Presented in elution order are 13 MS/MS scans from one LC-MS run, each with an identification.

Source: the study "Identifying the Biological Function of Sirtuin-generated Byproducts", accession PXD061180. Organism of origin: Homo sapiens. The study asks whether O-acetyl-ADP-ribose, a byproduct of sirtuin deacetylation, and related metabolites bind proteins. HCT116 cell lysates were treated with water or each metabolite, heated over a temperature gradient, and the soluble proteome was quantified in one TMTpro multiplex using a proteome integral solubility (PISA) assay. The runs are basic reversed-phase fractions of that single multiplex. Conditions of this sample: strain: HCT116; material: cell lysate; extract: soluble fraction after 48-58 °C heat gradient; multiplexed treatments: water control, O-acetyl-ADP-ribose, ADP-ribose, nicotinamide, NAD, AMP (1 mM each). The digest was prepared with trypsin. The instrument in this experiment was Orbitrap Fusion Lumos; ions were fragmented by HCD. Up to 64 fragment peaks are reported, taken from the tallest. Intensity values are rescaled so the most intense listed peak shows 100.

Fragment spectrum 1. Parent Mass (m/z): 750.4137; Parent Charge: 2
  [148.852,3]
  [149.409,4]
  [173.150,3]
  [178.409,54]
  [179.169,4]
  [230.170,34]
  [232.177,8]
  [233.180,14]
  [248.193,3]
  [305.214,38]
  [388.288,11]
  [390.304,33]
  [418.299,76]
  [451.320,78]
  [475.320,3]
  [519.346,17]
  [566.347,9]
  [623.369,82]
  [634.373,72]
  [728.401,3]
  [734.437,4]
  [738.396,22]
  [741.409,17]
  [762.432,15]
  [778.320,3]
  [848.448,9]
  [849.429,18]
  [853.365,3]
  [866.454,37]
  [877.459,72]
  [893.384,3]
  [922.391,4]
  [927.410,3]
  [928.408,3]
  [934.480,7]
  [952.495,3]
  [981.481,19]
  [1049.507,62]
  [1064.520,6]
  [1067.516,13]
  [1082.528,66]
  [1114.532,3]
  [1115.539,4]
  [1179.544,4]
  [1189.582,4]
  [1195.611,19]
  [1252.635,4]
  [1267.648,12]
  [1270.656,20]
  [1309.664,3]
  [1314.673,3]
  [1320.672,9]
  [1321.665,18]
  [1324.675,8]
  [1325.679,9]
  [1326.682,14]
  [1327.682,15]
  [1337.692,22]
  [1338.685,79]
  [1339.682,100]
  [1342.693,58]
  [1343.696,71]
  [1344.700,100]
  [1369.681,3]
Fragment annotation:
- 451.320: y1 +K[+304.2071]
- 566.347: y2 +D
- 623.369: y3 +G
- 738.396: y4 +D
- 866.454: y5 +Q
- 981.481: y6 +D
- 1082.528: y7 +T
- 418.299: b1 +[+304.2071]-I
- 519.346: b2 +T
- 634.373: b3 +D
- 762.432: b4 +Q
- 877.459: b5 +D
- 934.480: b6 +G
- 1049.507: b7 +D
- 848.448: y5-H2O
- 849.429: y5-NH3
- 1064.520: y7-H2O
- 390.304: a1
- 734.437: a4
- 741.409: p-H2O^2
- 305.214: cleaved tag
Peptide: [+304.2071]-ITDQDGDK[+304.2071] (confidence 0.99)

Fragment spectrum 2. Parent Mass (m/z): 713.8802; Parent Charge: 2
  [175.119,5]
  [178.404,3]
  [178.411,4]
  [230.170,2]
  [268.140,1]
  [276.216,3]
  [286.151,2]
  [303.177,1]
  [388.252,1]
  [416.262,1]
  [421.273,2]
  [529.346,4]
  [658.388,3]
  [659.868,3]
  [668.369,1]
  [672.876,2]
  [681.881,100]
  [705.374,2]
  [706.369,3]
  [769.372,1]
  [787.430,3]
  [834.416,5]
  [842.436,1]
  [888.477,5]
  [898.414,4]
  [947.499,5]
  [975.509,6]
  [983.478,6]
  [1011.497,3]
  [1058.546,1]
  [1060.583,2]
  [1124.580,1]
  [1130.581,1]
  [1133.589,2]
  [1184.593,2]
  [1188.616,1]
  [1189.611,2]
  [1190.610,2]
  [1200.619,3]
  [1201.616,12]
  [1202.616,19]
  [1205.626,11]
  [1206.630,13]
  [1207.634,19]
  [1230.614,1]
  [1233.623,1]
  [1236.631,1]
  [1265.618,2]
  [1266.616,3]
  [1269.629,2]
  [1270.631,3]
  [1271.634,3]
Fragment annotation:
- 175.119: y1 +R
- 303.177: y2 +Q
- 416.262: y3 +I
- 529.346: y4 +I
- 658.388: y5 +E
- 787.430: y6 +E
- 888.477: y7 +T
- 975.509: y8 +S
- 769.372: b4
- 898.414: b5 +E
- 1011.497: b6 +I
- 1124.580: b7 +I
- 286.151: y2-NH3
- 705.374: b4-CH4SO
- 834.416: b5-CH4SO
- 947.499: b6-CH4SO
- 1060.583: b7-CH4SO
- 681.881: p-CH4SO^2
Peptide: [+304.2071]-M[+15.9949]STEEIIQR (confidence 0.90)

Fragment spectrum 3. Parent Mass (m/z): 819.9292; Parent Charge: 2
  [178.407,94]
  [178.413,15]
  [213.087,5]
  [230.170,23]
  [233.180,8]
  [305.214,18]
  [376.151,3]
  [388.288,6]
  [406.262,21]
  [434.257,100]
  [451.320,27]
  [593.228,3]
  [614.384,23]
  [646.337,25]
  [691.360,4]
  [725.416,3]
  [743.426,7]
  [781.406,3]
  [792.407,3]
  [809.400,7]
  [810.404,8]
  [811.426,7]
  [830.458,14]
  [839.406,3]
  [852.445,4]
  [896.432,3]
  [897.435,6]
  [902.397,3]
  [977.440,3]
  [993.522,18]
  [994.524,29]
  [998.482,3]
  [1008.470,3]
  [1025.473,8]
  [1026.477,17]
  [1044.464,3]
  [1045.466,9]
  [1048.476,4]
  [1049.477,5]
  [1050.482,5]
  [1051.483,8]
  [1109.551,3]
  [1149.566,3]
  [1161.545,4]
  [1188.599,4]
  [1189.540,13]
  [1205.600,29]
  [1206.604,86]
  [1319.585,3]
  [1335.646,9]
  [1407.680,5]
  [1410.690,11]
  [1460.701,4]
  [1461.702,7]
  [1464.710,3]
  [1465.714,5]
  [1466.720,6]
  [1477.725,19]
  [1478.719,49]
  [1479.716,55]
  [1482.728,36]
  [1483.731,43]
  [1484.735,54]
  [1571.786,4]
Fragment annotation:
- 451.320: y1 +K[+304.2071]
- 614.384: y2 +Y
- 743.426: y3 +E
- 830.458: y4 +S
- 993.522: y5 +Y
- 1205.600: y7 +PD
- 434.257: b1 +[+304.2071]-E
- 646.337: b3 +PD
- 809.400: b4 +Y
- 896.432: b5 +S
- 1025.473: b6 +E
- 725.416: y3-H2O
- 406.262: a1
- 781.406: a4
- 376.151: internal-PDY
- 305.214: cleaved tag
Peptide: [+304.2071]-EPDYSEYK[+304.2071] (confidence 0.99)

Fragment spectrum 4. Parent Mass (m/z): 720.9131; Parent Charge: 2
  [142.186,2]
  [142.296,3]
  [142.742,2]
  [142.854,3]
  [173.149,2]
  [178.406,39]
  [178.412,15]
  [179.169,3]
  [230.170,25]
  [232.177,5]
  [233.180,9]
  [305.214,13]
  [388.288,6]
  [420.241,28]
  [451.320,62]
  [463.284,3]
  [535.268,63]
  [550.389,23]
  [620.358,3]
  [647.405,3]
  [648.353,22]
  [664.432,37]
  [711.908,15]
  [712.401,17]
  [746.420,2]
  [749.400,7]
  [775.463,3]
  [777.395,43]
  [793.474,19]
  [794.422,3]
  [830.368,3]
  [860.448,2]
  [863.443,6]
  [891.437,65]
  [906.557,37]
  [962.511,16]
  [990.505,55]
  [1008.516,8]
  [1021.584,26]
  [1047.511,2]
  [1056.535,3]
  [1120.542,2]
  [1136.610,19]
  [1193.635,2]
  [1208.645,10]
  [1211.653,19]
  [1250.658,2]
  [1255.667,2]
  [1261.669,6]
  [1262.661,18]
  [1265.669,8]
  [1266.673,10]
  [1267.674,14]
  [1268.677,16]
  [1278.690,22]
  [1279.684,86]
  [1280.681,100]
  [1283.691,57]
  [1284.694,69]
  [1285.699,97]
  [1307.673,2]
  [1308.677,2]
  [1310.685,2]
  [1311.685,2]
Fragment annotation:
- 451.320: y1 +K[+304.2071]
- 550.389: y2 +V
- 664.432: y3 +N
- 793.474: y4 +E
- 906.557: y5 +L
- 1021.584: y6 +D
- 420.241: b1 +[+304.2071]-D
- 535.268: b2 +D
- 648.353: b3 +L
- 777.395: b4 +E
- 891.437: b5 +N
- 990.505: b6 +V
- 647.405: y3-NH3
- 775.463: y4-H2O
- 620.358: a3
- 749.400: a4
- 863.443: a5
- 962.511: a6
- 711.908: p-H2O^2
- 712.401: p-NH3^2
- 305.214: cleaved tag
Peptide: [+304.2071]-DDLENVK[+304.2071] (confidence 0.99)

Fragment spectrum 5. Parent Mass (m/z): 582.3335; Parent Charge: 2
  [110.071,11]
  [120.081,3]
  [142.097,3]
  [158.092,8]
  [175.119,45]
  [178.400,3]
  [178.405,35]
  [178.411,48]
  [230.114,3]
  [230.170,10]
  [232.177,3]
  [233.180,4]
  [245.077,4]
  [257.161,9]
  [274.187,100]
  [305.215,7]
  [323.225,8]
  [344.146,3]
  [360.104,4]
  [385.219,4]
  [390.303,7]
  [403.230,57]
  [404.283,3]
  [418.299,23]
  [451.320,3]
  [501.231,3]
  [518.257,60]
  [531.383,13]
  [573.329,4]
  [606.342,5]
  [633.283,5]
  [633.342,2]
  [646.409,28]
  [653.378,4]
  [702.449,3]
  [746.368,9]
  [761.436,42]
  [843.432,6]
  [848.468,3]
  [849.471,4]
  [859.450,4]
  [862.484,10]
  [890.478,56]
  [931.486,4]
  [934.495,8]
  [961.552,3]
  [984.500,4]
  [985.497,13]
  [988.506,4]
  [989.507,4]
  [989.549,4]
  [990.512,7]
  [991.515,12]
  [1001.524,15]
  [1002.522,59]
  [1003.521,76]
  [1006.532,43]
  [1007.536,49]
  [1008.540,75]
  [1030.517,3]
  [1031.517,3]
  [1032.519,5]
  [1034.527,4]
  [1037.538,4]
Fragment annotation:
- 175.119: y1 +R
- 274.187: y2 +V
- 403.230: y3 +E
- 518.257: y4 +D
- 633.283: y5 +D
- 746.368: y6 +I
- 418.299: b1 +[+304.2071]-L
- 531.383: b2 +I
- 646.409: b3 +D
- 761.436: b4 +D
- 890.478: b5 +E
- 989.549: b6 +V
- 158.092: y1-NH3
- 257.161: y2-NH3
- 385.219: y3-H2O
- 501.231: y4-NH3
- 390.303: a1
- 862.484: a5
- 961.552: a6
- 573.329: p-H2O^2
- 245.077: internal-DE
- 344.146: internal-IDD
- 360.104: internal-DDE
- 305.215: cleaved tag
Peptide: [+304.2071]-LIDDEVR (confidence 0.99)

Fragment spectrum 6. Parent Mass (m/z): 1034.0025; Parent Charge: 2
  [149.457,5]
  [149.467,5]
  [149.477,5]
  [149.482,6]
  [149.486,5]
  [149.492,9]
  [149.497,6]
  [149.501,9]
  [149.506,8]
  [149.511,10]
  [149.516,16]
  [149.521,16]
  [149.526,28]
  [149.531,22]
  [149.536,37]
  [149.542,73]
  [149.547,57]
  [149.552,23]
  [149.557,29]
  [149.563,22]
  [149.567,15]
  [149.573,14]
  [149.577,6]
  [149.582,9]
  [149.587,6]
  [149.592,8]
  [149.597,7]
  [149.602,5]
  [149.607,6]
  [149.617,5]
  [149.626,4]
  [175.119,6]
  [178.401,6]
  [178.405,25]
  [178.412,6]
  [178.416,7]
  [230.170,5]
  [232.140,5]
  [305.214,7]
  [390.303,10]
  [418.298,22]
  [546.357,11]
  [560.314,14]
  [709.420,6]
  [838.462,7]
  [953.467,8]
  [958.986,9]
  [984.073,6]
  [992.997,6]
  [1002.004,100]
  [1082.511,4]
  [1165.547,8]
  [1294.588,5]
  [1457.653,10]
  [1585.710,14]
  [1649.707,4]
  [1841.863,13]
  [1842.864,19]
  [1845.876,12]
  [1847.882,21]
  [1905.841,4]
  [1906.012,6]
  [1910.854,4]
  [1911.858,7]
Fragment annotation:
- 175.119: y1 +R
- 560.314: y5
- 953.467: y8 +YTE
- 1082.511: y9 +E
- 1649.707: y13
- 418.298: b1 +[+304.2071]-I
- 546.357: b2 +Q
- 709.420: b3 +Y
- 838.462: b4 +E
- 1165.547: y10-CH4SO
- 1294.588: y11-CH4SO
- 1457.653: y12-CH4SO
- 1585.710: y13-CH4SO
- 390.303: a1
- 1002.004: p-CH4SO^2
- 305.214: cleaved tag
Peptide: [+304.2071]-IQYEM[+15.9949]EYTEGISQR (confidence 0.90)

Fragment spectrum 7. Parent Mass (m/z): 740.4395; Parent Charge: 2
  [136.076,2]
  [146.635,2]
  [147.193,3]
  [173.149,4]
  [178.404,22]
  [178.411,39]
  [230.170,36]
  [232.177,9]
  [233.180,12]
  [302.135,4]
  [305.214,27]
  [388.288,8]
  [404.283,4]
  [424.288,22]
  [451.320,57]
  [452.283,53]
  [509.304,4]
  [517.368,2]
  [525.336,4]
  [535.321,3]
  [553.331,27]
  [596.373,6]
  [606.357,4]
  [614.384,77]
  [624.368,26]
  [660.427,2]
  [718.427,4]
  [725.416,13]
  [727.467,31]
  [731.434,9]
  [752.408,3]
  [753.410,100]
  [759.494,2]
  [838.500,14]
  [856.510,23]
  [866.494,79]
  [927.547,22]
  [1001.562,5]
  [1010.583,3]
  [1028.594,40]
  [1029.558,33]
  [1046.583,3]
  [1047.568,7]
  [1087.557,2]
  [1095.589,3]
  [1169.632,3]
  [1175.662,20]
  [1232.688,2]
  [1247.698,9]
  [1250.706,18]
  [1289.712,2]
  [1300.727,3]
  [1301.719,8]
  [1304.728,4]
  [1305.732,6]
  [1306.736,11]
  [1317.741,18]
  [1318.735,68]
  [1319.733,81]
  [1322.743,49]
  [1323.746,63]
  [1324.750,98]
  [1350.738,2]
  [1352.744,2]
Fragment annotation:
- 451.320: y1 +K[+304.2071]
- 614.384: y2 +Y
- 727.467: y3 +I
- 856.510: y4 +E
- 927.547: y5 +A
- 1028.594: y6 +T
- 452.283: b1 +[+304.2071]-F
- 553.331: b2 +T
- 624.368: b3 +A
- 753.410: b4 +E
- 866.494: b5 +I
- 1029.558: b6 +Y
- 838.500: y4-H2O
- 1010.583: y6-H2O
- 535.321: b2-H2O
- 606.357: b3-H2O
- 424.288: a1
- 525.336: a2
- 596.373: a3
- 725.416: a4
- 1001.562: a6
- 731.434: p-H2O^2
- 302.135: internal-TAE
- 136.076: imm(Y)
- 305.214: cleaved tag
Peptide: [+304.2071]-FTAEIYK[+304.2071] (confidence 0.99)

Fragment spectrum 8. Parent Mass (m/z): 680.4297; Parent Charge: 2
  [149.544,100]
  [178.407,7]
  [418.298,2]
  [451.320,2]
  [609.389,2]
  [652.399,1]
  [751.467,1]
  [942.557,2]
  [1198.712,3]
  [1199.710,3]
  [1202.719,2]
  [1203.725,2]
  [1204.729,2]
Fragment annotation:
- 451.320: y1 +K[+304.2071]
- 609.389: y3 +SA
- 942.557: y6 +SFV
- 418.298: b1 +[+304.2071]-L
- 652.399: b3 +SF
- 751.467: b4 +V
Peptide: [+304.2071]-LSFVSAK[+304.2071] (confidence 0.90)

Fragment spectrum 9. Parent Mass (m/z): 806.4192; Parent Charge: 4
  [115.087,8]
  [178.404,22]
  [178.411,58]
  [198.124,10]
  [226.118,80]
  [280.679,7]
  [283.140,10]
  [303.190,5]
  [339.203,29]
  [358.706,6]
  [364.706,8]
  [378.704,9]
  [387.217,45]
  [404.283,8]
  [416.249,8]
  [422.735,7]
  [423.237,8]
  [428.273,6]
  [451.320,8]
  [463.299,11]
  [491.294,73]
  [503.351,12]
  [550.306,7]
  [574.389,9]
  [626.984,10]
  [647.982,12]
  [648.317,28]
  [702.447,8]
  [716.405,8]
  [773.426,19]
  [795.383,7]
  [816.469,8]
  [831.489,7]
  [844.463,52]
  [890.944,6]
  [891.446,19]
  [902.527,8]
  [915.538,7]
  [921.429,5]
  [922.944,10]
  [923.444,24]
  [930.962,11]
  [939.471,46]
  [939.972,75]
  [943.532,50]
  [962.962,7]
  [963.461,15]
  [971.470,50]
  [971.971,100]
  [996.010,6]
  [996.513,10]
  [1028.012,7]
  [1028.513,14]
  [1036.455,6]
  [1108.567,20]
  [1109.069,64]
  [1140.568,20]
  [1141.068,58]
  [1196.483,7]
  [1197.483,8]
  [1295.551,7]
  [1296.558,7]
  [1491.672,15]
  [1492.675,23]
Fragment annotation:
- 428.273: y3 +RPR
- 795.383: y14^2
- 922.944: y17^2 +PSA
- 971.470: y18^2 +P
- 647.982: y18^3
- 1028.012: y19^2 +L
- 1140.568: y21^2 +PQ
- 491.294: b1 +[+304.2071]-W
- 716.405: b3 +PQ
- 773.426: b4 +G
- 844.463: b5 +A
- 943.532: b6 +V
- 890.944: y17-CH4SO^2
- 939.471: y18-CH4SO^2
- 962.962: y18-NH3^2
- 996.010: y19-CH4SO^2
- 1108.567: y21-CH4SO^2
- 463.299: a1
- 816.469: a5
- 915.538: a6
- 283.140: internal-PQG
- 339.203: internal-PQL
- 648.317: y18^3 isotope
- 939.972: y18-CH4SO^2 isotope
- 963.461: y18-NH3^2 isotope
- 971.971: y18^2 isotope
- 996.513: y19-CH4SO^2 isotope
- 1028.513: y19^2 isotope
Peptide: [+304.2071]-WPQGAVPQLPPSAPATSEM[+15.9949]TTTPERPR (confidence 0.90)

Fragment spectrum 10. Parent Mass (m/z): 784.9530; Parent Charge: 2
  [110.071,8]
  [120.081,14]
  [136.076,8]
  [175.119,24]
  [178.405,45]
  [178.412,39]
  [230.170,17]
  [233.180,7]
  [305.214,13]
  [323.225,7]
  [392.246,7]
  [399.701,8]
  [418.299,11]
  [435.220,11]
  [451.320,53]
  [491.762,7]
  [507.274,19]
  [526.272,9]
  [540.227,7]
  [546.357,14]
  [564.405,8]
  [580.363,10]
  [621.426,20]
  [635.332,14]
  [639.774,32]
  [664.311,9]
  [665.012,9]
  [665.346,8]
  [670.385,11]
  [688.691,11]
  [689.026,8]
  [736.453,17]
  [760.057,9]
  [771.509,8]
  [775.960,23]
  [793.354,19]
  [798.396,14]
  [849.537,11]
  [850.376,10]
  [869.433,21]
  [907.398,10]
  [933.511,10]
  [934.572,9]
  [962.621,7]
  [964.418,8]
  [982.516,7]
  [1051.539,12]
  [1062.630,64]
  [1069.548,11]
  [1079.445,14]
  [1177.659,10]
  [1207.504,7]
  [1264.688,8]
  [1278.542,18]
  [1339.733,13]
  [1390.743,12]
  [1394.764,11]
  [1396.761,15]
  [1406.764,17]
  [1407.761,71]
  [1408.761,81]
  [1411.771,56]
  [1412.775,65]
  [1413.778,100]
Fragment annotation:
- 175.119: y1 +R
- 771.509: y7
- 934.572: y8 +Y
- 1062.630: y9 +Q
- 1177.659: y10 +D
- 392.246: b1 +[+304.2071]-S
- 507.274: b2 +D
- 635.332: b3 +Q
- 798.396: b4 +Y
- 869.433: b5 +A
- 982.516: b6 +I
- 1069.548: b7 +S
- 1051.539: b7-H2O
- 136.076: imm(Y)
- 305.214: cleaved tag
Peptide: [+304.2071]-SDQYAISLIVR (confidence 0.99)

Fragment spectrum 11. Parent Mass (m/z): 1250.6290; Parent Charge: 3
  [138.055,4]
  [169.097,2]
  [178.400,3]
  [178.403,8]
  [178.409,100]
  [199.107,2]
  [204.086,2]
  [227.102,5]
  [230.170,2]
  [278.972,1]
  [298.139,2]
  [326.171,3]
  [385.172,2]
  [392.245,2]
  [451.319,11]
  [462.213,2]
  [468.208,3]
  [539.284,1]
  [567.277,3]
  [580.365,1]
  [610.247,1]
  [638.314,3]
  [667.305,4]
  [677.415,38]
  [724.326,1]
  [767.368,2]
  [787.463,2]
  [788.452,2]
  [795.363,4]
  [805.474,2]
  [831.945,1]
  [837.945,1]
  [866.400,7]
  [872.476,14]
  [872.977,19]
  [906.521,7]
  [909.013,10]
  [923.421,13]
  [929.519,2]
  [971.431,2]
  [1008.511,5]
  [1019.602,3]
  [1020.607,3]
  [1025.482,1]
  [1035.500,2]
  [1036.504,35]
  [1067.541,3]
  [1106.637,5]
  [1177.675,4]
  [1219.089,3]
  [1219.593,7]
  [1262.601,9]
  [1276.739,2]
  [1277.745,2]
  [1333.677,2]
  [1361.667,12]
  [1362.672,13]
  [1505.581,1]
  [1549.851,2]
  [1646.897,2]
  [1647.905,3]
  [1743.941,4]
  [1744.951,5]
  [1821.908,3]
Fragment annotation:
- 451.319: y1 +K[+304.2071]
- 580.365: y2 +E
- 677.415: y3 +P
- 805.474: y4 +Q
- 906.521: y5 +T
- 1019.602: y6 +L
- 1106.637: y7 +S
- 1177.675: y8 +A
- 1276.739: y9 +V
- 1549.851: y12 +GSE
- 1646.897: y13 +P
- 1743.941: y14 +P
- 872.476: y14^2
- 392.245: b1 +[+304.2071]-S
- 667.305: b3 +C[+57.0215]D
- 724.326: b4 +G
- 795.363: b5 +A
- 866.400: b6 +A
- 923.421: b7 +G
- 1036.504: b8 +L
- 1262.601: b10 +PE
- 1361.667: b11 +V
- 787.463: y4-H2O
- 788.452: y4-NH3
- 767.368: a5
- 1008.511: a8
- 1333.677: a11
- 169.097: internal-PA
- 199.107: internal-PE-CO
- 227.102: internal-PE
- 298.139: internal-PAE
- 326.171: internal-PEV
- 385.172: internal-PAES
- 468.208: internal-PPGSE
- 567.277: internal-PPGSEV
- 872.977: y14^2 isotope
- 1020.607: y6 isotope
- 1277.745: y9 isotope
- 1362.672: b11 isotope
- 1647.905: y13 isotope
- 1744.951: y14 isotope
Peptide: [+304.2071]-SC[+57.0215]DGAAGLPEVPAESSSSPPGSEVASLTQPEK[+304.2071] (confidence 0.99)

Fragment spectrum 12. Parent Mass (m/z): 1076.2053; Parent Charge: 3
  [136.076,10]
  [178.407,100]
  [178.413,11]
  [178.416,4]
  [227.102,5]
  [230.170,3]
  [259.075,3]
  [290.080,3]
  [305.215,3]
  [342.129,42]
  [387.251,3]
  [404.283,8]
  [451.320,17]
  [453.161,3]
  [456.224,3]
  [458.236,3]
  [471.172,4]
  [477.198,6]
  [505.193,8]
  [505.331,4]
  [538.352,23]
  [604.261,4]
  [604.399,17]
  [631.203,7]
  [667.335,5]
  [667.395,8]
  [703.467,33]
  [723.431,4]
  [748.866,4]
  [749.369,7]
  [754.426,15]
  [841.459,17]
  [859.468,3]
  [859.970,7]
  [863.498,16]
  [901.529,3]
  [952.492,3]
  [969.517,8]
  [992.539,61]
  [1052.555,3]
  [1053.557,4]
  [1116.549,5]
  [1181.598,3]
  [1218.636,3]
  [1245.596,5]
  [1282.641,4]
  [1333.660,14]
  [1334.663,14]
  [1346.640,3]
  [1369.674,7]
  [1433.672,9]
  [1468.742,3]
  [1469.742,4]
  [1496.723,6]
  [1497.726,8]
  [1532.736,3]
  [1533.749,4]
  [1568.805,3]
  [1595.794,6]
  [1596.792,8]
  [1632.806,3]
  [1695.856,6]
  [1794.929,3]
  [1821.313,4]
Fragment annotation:
- 451.320: y1 +K[+304.2071]
- 538.352: y2 +S
- 667.395: y3 +E
- 754.426: y4 +S
- 841.459: y5 +S
- 969.517: y6 +Q
- 1116.549: y7 +M[+15.9949]
- 1245.596: y8 +E
- 1346.640: y9 +T
- 1433.672: y10 +S
- 1532.736: y11 +V
- 404.283: b1 +[+304.2071]-V
- 505.331: b2 +T
- 604.399: b3 +V
- 703.467: b4 +V
- 863.498: b5 +C[+57.0215]
- 992.539: b6 +E
- 1218.636: b8 +PE
- 1333.660: b9 +D
- 1496.723: b10 +Y
- 1595.794: b11 +V
- 952.492: y6-NH3
- 1052.555: y7-CH4SO
- 1181.598: y8-CH4SO
- 1282.641: y9-CH4SO
- 1369.674: y10-CH4SO
- 1468.742: y11-CH4SO
- 227.102: internal-EP
- 290.080: internal-C[+57.0215]E
- 342.129: internal-PED
- 471.172: internal-EPED
- 505.193: internal-PEDY
- 604.261: internal-PEDYV
- 136.076: imm(Y)
- 305.215: cleaved tag
- 1053.557: y7-CH4SO isotope
- 1334.663: b9 isotope
- 1469.742: y11-CH4SO isotope
- 1497.726: b10 isotope
- 1533.749: y11 isotope
- 1596.792: b11 isotope
Peptide: [+304.2071]-VTVVC[+57.0215]EPEDYVVVSTEM[+15.9949]QSSESK[+304.2071] (confidence 0.99)

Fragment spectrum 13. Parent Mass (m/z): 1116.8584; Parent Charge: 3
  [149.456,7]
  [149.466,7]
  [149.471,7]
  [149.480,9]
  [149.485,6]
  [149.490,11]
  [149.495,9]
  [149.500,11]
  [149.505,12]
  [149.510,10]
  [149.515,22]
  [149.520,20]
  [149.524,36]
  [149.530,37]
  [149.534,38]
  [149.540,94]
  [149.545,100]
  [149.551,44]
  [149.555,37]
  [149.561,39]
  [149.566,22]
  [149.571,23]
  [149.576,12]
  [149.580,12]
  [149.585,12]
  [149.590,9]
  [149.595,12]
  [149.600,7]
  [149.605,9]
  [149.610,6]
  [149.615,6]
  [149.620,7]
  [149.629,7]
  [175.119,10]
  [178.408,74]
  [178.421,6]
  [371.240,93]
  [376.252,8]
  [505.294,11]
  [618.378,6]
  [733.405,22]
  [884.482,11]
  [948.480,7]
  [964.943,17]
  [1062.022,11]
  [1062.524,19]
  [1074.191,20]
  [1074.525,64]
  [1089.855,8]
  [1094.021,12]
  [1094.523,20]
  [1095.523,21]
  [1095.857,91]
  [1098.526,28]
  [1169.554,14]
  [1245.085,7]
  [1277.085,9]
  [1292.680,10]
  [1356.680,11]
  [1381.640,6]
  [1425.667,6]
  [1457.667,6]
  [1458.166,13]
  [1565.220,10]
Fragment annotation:
- 175.119: y1 +R
- 371.240: y3 +PV
- 948.480: y8
- 376.252: b1 +[+304.2071]-A
- 505.294: b2 +E
- 618.378: b3 +I
- 733.405: b4 +D
- 1098.526: b7 +YSD
- 1169.554: b8 +A
- 1381.640: b10 +PD
- 964.943: b14^2
- 884.482: y8-CH4SO
- 1356.680: y12-CH4SO
- 1095.523: p-CH4SO^3
Peptide: [+304.2071]-AEIDYSDAPDEFRDPLM[+15.9949]DTLM[+15.9949]TDPVR (confidence 0.90)